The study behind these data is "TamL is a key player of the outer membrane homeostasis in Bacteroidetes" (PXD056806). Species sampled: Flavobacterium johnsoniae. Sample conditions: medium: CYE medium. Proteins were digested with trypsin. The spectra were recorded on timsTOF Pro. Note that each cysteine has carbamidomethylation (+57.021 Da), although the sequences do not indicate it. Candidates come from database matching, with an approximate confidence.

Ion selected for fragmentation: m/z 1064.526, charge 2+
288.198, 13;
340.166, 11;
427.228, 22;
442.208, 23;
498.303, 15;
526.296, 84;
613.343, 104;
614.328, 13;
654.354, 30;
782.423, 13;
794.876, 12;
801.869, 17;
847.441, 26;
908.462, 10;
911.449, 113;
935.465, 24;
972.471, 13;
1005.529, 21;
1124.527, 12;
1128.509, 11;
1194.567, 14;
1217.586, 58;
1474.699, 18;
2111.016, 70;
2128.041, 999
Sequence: GGAQLVQQEPDASSFPNGGIR (0.99)
Modified residues: none | Theoretical neutral mass: 2127.0345 Da | Bond coverage: 10 of 20 | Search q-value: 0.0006 | Order not fixed by the main ion series: G1-L5, P10-D11, S14-F15, P16-G19, I20-R21
Explained peaks:
m/z 288.198: y2
m/z 613.343: y6
m/z 847.441: y8
m/z 1005.529: y10
m/z 1217.586: y12
m/z 1474.699: y14
m/z 801.869: y15^2
m/z 427.228: b5
m/z 526.296: b6
m/z 654.354: b7
m/z 782.423: b8
m/z 911.449: b9
m/z 1194.567: b12
m/z 498.303: a6
m/z 2128.041: parent